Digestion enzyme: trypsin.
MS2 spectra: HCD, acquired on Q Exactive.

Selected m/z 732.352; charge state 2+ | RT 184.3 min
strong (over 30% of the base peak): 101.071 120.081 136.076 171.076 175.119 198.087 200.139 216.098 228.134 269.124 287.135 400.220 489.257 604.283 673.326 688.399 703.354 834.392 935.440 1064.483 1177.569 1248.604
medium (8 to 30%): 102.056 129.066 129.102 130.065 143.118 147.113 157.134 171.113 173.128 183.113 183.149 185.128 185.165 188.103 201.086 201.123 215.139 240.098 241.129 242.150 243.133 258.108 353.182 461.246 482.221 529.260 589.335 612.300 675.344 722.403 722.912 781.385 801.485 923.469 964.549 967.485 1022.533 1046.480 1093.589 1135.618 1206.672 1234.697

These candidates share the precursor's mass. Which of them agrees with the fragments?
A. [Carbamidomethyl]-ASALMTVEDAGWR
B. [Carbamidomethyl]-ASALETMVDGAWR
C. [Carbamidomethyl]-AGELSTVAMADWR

B - [Carbamidomethyl]-ASALETMVDGAWR. b and y ions with a match: 11 for A, 14 for B and 2 for C.

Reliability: 90%
Labelled peaks: 101.071 a1, 102.056 immonium E, 129.066 b1, 157.134 internal-AL-CO, 175.119 y1, 185.128 internal-AL, 188.103 a2, 198.087 b2-H2O, 215.139 internal-LE-CO, 216.098 b2, 243.133 internal-LE, 269.124 b3-H2O, 287.135 b3, 400.220 b4, 489.257 y4, 529.260 b5, 604.283 y5, 612.300 b6-H2O, 703.354 y6, 834.392 y7, 935.440 y8, 1046.480 y9-H2O, 1064.483 y9, 1177.569 y10, 1248.604 y11